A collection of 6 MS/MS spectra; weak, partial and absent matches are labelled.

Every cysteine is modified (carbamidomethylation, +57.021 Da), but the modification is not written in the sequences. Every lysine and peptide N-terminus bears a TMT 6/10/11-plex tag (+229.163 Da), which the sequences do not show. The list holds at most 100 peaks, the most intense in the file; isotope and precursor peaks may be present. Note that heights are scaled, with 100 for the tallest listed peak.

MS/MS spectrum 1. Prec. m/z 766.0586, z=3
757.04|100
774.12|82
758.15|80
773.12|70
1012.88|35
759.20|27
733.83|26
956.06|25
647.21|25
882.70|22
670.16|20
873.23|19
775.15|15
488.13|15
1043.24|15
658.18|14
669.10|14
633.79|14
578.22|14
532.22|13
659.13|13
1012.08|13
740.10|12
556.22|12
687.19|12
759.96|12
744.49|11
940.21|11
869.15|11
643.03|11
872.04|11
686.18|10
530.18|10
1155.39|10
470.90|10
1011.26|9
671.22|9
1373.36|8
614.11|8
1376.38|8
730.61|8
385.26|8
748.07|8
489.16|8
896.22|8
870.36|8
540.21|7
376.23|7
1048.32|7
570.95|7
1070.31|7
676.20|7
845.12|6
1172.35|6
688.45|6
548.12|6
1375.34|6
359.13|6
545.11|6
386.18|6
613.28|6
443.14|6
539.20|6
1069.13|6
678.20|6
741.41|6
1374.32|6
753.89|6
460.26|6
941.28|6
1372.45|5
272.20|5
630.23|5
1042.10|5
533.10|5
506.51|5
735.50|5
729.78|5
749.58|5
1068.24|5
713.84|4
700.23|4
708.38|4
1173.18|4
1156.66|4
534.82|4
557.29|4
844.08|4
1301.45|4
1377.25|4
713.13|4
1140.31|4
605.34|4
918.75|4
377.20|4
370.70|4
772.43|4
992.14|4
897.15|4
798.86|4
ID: AAALGGPEDESGAAEAHFLPR via the M+1 peak
Confidence: 0.99
Mods: only the fixed ones
Bond coverage: 14 of 20
Species: Mus musculus
Order taken from the database: A1-A3, P7-E8, D9-E10, G12-A13, P20-R21
Fragment ions: 1012.88 b19^2; 956.06 b18^2; 882.70 b17^2; 670.16 b6; 873.23 b17-18^2; 669.10 y5; 633.79 b12-18^2 or y12-18^2; 578.22 y11^2; 532.22 y4; 740.10 y6; 556.22 b4; 940.21 y8; 869.15 y7; 643.03 y12^2 or b12^2; 1155.39 y11; 1011.26 y9 or b9; 671.22 b6 M+1; 614.11 b11^2; 385.26 y3; 896.22 b8; 613.28 b5; 443.14 b3; 678.20 b13^2; 941.28 y8 M+1; 533.10 y4 M+1; 1068.24 y10; 713.84 b14^2; 700.23 y13^2; 534.82 y10^2; 557.29 b4 M+1; 1140.31 b10; 897.15 b8 M+1

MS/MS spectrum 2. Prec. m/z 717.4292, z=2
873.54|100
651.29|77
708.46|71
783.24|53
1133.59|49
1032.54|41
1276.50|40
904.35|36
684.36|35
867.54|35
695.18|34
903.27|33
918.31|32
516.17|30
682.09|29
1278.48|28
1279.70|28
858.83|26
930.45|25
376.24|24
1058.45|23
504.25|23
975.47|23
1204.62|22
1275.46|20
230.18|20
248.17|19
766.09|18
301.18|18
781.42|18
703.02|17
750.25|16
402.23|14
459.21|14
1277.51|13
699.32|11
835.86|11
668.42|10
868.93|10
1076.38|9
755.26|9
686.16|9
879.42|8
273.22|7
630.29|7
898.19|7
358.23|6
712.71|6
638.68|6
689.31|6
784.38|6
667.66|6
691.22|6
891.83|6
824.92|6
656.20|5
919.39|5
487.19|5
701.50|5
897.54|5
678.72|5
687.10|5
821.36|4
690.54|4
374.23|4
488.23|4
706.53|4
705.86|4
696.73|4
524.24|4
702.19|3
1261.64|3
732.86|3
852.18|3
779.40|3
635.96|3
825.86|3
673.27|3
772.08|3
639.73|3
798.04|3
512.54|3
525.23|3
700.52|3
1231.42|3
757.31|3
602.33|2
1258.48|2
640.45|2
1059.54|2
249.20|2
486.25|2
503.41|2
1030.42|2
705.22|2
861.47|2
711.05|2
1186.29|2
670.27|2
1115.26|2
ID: ATGGPAVFQK
Confidence: 0.99
Mods: only the fixed ones
Bond coverage: 9 of 9
Species: Mus musculus
Order taken from the database: none
Fragment ions: 651.29 y3; 708.46 prec-18^2; 783.24 b7; 1133.59 y9; 1032.54 y8; 684.36 b6; 918.31 y6; 516.17 b4; 930.45 b8; 376.24 y1; 1058.45 b9; 504.25 y2; 975.47 y7; 301.18 b1; 750.25 y4; 402.23 b2; 459.21 b3; 273.22 a1; 358.23 y1-18; 784.38 b7 M+1; 919.39 y6 M+1; 487.19 y2-17; 821.36 y5; 374.23 a2; 1059.54 b9 M+1; 486.25 y2-18

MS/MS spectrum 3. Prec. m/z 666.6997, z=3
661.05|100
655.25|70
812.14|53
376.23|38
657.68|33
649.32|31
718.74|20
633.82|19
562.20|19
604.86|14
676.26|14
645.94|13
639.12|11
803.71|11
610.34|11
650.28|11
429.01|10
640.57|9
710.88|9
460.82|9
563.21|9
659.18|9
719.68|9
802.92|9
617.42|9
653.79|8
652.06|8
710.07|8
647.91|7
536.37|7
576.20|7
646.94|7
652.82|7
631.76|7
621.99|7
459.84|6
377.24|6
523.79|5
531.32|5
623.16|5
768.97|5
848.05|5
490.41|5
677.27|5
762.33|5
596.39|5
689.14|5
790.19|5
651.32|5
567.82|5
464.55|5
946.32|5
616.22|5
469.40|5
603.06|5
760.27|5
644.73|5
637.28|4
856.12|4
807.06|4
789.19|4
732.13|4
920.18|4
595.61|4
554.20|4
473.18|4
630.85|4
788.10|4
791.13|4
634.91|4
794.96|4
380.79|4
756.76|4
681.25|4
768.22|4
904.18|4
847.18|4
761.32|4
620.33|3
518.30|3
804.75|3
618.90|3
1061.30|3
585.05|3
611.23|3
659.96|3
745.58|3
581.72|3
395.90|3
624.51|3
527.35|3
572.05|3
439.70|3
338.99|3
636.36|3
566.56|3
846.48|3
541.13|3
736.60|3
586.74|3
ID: LNW[Trp->Kynurenin]LSVDFNNWK
Confidence: 0.80
Fragment ions: 812.14 b11^2; 376.23 y1; 718.74 b10^2; 562.20 y2; 604.86 b8^2; 676.26 y3; 563.21 y2 M+1; 659.18 y3-17; 802.92 b11-18^2; 377.24 y1 M+1; 677.27 y3 M+1; 760.27 b4

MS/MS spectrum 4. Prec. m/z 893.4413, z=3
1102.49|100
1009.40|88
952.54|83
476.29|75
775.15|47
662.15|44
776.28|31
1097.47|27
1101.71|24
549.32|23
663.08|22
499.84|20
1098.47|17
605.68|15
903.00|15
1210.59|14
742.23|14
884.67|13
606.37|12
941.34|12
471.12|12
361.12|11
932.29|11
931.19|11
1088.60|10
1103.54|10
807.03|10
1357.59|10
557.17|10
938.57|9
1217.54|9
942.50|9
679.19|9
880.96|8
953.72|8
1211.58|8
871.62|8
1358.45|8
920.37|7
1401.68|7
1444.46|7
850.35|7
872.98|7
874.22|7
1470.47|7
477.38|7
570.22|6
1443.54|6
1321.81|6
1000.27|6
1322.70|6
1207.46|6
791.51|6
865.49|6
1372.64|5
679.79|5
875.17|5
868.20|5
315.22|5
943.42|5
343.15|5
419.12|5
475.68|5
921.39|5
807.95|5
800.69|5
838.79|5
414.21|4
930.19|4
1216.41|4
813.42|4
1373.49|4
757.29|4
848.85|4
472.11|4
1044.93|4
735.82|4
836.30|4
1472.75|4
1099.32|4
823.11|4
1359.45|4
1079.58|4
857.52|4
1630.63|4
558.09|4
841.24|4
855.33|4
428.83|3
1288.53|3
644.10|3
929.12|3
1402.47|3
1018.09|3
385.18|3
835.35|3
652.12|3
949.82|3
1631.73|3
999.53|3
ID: DVLGQAQGVLFDCDGVLWN[Deamidated]GER
Confidence: 0.95
Mods: deamidation on N19
Bond coverage: 15 of 21
Species: Mus musculus
Order taken from the database: D1-L3, G4-Q5, C13-D14, G20-R22
Fragment ions: 1102.49 b18^2; 1009.40 b17^2; 952.54 b16^2; 476.29 y4; 775.15 y6; 662.15 y5; 1097.47 b9; 549.32 b9^2; 663.08 y5 M+1; 499.84 b8^2; 1098.47 b9 M+1; 605.68 b10^2; 903.00 b15^2; 1210.59 b10; 742.23 b5; 941.34 b7; 471.12 b7^2; 361.12 y3; 931.19 y8; 1357.59 b11; 557.17 b3; 942.50 b7 M+1; 679.19 b11^2; 1211.58 b10 M+1; 1358.45 b11 M+1; 477.38 y4 M+1; 813.42 b6; 757.29 y6-18; 1472.75 b12; 558.09 b3 M+1; 644.10 y5-18

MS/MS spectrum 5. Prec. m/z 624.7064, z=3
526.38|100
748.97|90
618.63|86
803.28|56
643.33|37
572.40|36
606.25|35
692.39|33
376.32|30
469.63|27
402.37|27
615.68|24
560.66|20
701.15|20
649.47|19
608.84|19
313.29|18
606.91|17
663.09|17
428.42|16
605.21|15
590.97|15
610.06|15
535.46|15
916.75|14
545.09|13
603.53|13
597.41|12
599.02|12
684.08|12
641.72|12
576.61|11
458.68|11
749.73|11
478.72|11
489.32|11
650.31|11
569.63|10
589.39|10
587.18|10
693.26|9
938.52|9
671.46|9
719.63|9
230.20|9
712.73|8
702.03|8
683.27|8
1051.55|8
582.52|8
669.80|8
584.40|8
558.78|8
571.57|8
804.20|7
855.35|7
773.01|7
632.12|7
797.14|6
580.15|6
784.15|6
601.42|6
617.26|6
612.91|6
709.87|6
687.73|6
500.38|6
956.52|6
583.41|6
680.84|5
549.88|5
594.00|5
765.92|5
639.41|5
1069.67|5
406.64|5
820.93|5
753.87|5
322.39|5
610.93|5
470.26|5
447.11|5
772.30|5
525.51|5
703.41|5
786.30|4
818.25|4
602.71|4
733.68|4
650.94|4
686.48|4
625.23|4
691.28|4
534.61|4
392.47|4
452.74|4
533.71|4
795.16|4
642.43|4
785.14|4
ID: LAEQIATLCAT[Dehydrated]LK
Confidence: 0.90
Mods: dehydration on T11
Bond coverage: 9 of 12
Species: Mus musculus
Order taken from the database: L1-Q4
Fragment ions: 526.38 b8-18^2; 748.97 b12^2; 618.63 prec-18^3; 803.28 y5; 643.33 y4; 572.40 y3; 606.25 b9-18^2; 692.39 b11^2; 376.32 y1; 402.37 y5^2; 615.68 b9^2; 428.42 b6^2; 535.46 b8^2; 916.75 y6; 545.09 y8^2; 458.68 y6^2; 478.72 b7^2; 489.32 y2; 938.52 b7-18; 671.46 b4; 804.20 y5 M+1; 601.42 y9^2; 956.52 b7; 1069.67 b8

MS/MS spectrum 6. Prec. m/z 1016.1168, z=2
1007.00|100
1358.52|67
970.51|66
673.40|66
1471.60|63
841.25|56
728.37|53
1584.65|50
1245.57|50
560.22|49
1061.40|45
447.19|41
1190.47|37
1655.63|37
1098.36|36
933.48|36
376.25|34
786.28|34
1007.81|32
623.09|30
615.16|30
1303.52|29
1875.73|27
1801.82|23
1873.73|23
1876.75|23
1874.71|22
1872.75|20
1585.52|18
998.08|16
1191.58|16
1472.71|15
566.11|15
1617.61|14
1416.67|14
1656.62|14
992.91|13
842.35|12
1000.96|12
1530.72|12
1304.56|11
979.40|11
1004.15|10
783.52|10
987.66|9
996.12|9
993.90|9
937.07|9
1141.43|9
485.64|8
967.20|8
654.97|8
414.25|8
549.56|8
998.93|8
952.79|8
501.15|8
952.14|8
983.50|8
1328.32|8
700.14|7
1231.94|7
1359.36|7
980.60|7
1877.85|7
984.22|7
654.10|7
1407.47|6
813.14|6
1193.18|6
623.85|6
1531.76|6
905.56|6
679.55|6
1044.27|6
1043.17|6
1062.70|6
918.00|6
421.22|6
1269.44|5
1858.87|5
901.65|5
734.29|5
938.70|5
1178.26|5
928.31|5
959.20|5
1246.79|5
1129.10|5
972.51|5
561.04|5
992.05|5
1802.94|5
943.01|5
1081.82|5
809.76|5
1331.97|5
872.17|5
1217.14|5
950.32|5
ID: PSSNLLEQFILLAK
Confidence: 0.99
Mods: only the fixed ones
Bond coverage: 12 of 13
Species: Mus musculus
Order taken from the database: P1-S2
Fragment ions: 1007.00 prec-18^2; 1358.52 b10; 970.51 b7; 673.40 y4; 1471.60 b11; 841.25 b6; 728.37 b5; 1584.65 b12; 1245.57 b9; 560.22 y3; 1061.40 y7; 447.19 y2; 1190.47 y8; 1655.63 b13; 1098.36 b8; 933.48 y6; 376.25 y1; 786.28 y5; 615.16 b4; 1303.52 y9; 1585.52 b12 M+1; 1191.58 y8 M+1; 1472.71 b11 M+1; 1617.61 y12; 1416.67 y10; 1656.62 b13 M+1; 842.35 b6 M+1; 1530.72 y11; 1304.56 y9 M+1; 501.15 b3; 700.14 a5; 1359.36 b10 M+1; 813.14 a6; 1531.76 y11 M+1; 561.04 y3 M+1

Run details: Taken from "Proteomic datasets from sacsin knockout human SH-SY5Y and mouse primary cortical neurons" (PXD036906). The sample was sourced from Mus musculus. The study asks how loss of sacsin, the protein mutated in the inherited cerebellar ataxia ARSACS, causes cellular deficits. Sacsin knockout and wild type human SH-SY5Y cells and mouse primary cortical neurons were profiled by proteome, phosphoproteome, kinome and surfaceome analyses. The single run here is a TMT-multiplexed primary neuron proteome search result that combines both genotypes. Proteins were subjected to digestion with trypsin. These are CID spectra. MS2 resolution: low (0.5 m/z tolerance).